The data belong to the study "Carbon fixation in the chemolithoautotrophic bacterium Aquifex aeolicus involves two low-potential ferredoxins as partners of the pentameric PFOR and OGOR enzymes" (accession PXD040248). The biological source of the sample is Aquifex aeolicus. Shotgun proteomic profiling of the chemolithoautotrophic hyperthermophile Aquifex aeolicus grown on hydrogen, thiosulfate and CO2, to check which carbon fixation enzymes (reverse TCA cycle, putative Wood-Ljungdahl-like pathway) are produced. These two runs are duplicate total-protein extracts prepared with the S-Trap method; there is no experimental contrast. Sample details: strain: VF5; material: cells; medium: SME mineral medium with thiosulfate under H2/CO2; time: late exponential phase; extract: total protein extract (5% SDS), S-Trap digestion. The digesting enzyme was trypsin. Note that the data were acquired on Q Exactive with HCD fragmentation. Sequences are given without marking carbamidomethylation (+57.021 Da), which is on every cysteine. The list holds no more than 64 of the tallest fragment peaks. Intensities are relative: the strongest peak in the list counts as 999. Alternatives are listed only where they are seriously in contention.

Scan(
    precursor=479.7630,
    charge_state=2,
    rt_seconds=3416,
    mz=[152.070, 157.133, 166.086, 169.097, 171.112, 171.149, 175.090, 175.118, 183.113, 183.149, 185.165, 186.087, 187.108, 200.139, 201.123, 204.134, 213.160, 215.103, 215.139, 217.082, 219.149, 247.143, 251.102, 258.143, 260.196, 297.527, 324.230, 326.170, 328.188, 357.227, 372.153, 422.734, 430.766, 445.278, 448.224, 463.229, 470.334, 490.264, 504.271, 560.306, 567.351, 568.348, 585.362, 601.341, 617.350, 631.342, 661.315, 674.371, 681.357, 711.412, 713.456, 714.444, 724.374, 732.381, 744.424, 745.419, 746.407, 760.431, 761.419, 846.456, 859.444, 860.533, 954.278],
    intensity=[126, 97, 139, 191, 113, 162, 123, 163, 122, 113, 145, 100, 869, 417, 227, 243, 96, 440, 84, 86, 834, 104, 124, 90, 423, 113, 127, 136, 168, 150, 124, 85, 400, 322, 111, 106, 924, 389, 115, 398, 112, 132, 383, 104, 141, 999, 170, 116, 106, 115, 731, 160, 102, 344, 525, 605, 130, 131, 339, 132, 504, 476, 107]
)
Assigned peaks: {"631.342": "y(6)", "187.108": "a(2)", "744.424": "y(7)", "859.444": "y(8)", "215.103": "b(2)", "260.196": "y(2)", "560.306": "y(5)", "445.278": "y(4)", "328.188": "b(3)", "372.153": "int. ADGQ"}
Ranking:
#1 VDIADGQLK, 99%
Modifications: none; Intensity explained: 30%; Cleavages seen: 6 of 8; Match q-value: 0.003; Species: Aquifex aeolicus; Precursor neutral mass: 957.511 Da; Peptide ends: one end was not made by the enzyme